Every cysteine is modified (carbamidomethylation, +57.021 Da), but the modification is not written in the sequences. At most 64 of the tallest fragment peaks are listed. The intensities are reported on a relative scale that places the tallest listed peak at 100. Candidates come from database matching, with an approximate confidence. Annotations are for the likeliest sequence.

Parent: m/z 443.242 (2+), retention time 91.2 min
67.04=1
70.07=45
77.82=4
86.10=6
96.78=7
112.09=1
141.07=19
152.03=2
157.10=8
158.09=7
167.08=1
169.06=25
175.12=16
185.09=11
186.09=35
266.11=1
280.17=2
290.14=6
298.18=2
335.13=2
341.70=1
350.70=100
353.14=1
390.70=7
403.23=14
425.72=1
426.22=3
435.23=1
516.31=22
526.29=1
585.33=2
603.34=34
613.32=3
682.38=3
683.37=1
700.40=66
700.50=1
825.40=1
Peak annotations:
* 175.12 = y(1)
* 290.14 = y(2)
* 403.23 = y(3)
* 516.31 = y(4)
* 603.34 = y(5)
* 700.40 = y(6)
* 350.70 = y(6)^2
* 186.09 = b(2)
* 585.33 = y(5)-H2O
* 682.38 = y(6)-H2O
* 683.37 = y(6)-NH3
* 341.70 = y(6)-H2O^2
* 169.06 = b(2)-NH3
* 266.11 = b(3)-NH3
* 353.14 = b(4)-NH3
* 158.09 = a(2)
* 157.10 = internal PS-CO
* 167.08 = internal PS-H2O
* 185.09 = internal PS
* 280.17 = internal PSL-H2O
* 298.18 = internal PSL
* 526.29 = internal PSLLD
* 70.07 = P immonium
* 86.10 = L/I immonium
* 112.09 = R-NH3 immonium
Peptide: ANPSLLDR
Probability: 99%
PTMs: none
Chemical formula: C37H64N12O13
Monoisotopic mass: 884.4716 Da
Backbone bonds with an ion: 6 of 7
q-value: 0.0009

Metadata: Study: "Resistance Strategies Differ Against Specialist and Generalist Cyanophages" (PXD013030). Recorded for this sample: organism: Synechococcus; treatment: cyanophage infection. Digestion: trypsin. Measured on Q Exactive (HCD).